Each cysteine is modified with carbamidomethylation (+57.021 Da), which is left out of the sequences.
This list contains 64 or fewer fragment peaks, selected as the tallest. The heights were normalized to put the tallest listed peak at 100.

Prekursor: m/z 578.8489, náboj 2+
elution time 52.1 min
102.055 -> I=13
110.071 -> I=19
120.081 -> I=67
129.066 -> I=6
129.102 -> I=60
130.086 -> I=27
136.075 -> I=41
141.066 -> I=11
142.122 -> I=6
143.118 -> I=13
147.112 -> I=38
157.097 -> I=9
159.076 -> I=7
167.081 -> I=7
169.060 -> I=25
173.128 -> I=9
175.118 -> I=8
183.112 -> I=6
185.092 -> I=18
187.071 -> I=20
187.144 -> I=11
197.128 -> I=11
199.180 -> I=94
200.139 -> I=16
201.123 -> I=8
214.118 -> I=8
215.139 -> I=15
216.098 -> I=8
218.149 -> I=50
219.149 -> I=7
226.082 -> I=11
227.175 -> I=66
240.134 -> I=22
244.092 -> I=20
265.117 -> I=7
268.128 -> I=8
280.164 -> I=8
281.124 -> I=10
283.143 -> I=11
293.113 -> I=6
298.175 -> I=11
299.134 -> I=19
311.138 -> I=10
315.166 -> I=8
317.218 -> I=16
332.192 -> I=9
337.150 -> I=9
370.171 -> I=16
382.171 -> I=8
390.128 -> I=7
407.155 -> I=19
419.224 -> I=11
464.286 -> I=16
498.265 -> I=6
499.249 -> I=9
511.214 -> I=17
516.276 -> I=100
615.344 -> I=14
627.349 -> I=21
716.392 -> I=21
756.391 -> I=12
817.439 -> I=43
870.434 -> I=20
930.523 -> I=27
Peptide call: LLITTVPSNAK
Confidence: 99%
PTMs: none; Explained intensity: 59%; Bonds covered: 9 of 10; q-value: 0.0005; Protein: Bm16928 (Bm16928, A0A0K0J2L4); Protein positions: 181-191; Protein's organism: Brugia malayi; Precursor neutral mass: 1155.683 Da; Residues the ladder does not order: none
Matched peaks: 129.102 -> y1-H2O, 130.086 -> y1-NH3, 147.112 -> y1, 157.097 -> internal-PS-CO, 167.081 -> internal-PS-H2O, 185.092 -> internal-PS, 187.144 -> internal-IT-CO, 197.128 -> internal-VP, 199.180 -> a2, 200.139 -> y2-H2O, 201.123 -> y2-NH3, 215.139 -> internal-IT, 218.149 -> y2, 227.175 -> b2, 280.164 -> internal-TVP-H2O, 281.124 -> internal-PSN-H2O, 298.175 -> internal-TVP, 299.134 -> internal-PSN, 315.166 -> y3-NH3, 332.192 -> y3, 370.171 -> internal-PSNA, 419.224 -> y4, 498.265 -> y5-H2O, 499.249 -> y5-NH3, 516.276 -> y5, 615.344 -> y6, 716.392 -> y7, 817.439 -> y8, 930.523 -> y9

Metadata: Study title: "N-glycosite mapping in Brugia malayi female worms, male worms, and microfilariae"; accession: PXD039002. Species sampled: Brugia malayi. The protease here was trypsin. Recorded with HCD fragmentation (instrument: Q Exactive).